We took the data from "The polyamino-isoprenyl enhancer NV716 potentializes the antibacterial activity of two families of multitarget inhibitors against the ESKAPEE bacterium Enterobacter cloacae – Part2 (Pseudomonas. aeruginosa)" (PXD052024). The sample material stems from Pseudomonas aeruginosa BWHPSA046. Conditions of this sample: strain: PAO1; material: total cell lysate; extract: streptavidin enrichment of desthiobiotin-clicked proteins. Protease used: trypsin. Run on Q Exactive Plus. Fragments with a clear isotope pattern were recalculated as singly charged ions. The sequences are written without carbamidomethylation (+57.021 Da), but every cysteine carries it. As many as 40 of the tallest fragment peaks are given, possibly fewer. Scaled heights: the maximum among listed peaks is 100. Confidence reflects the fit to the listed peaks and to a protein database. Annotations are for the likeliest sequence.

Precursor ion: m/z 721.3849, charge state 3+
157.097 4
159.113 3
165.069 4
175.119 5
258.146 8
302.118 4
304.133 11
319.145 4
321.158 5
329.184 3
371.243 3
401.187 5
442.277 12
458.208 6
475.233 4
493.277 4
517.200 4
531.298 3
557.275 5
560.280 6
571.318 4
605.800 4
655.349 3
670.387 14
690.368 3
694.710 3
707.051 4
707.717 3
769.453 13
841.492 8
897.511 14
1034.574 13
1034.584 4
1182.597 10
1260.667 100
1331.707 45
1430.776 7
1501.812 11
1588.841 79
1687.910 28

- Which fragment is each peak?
  157.097 b2 | 175.119 y1 | 258.146 int VSA | 304.133 b3 | 319.145 int M[Oxidation]K[Carbamyl] | 329.184 int SAVA | 371.243 y3 | 442.277 y4 | 458.208 b4-NH3 | 475.233 b4 | 557.275 b5-NH3 | 571.318 y5 | 670.387 y6 | 769.453 y7 | 897.511 y8 | 1034.574 y9 | 1260.667 y11 | 1331.707 y12 | 1430.776 y13 | 1501.812 y14 | 1588.841 y15 | 1687.910 y16

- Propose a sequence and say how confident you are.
  GVM[Oxidation]K[Carbamyl]VSAVAPEHQVVEAPVR
Match confidence: very likely

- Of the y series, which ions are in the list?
  y1, y3, y4, y5, y6, y7, y8, y9, y11, y12, y13, y14, y15 and y16.

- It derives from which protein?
  Phosphogluconate dehydratase (edd, P31961), residues 430 to 449.

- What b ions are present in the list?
  b2, b3 and b4.